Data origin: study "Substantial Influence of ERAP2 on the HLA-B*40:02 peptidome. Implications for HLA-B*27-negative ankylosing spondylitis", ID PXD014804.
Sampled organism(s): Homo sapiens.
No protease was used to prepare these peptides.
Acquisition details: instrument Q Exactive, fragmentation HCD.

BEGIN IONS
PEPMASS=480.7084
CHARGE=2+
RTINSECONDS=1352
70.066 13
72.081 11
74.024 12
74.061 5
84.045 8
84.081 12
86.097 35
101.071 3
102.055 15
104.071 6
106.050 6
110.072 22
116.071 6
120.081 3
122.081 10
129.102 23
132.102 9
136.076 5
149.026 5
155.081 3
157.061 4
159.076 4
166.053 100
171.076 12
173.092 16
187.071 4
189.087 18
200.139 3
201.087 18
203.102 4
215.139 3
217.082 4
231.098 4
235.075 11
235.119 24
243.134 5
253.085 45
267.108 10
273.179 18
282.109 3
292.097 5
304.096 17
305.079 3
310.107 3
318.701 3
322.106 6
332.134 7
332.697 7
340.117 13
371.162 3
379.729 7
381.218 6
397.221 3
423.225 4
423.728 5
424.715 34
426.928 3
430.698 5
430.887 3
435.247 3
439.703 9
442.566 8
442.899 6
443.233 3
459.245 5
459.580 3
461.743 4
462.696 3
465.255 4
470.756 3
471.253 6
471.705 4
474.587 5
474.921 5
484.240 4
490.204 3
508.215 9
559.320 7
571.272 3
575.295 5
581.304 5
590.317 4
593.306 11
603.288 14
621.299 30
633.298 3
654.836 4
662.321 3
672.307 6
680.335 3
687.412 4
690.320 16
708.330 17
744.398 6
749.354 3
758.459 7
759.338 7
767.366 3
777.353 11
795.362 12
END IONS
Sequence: HEPSSIGSM(+15.99)
Reliability: firm
Monoisotopic mass: 959.4018 Da; Matched intensity: 38%; Bond coverage: 4 of 8; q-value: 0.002; Neutral mass: 959.402 Da; Order not fixed by the main ion series: H1-E2, P3-I6
Peak assignments:
* 166.053 = y_1
* 253.085 = y_2
* 86.097 = imm. L/I
* 110.072 = imm. H
* 189.087 = y_2-CH4SO
* 708.330 = b_7
* 690.320 = b_7-H2O
* 102.055 = imm. E
* 70.066 = imm. P
* 795.362 = b_8
* 235.075 = y_2-H2O
* 777.353 = b_8-H2O
* 267.108 = b_2
* 84.045 = imm. E-H2O
* 292.097 = y_3-H2O
* 471.705 = precursor-H2O^2+
* 767.366 = a_8
* 310.107 = y_3
* 633.298 = b_6-H2O
* 680.335 = a_7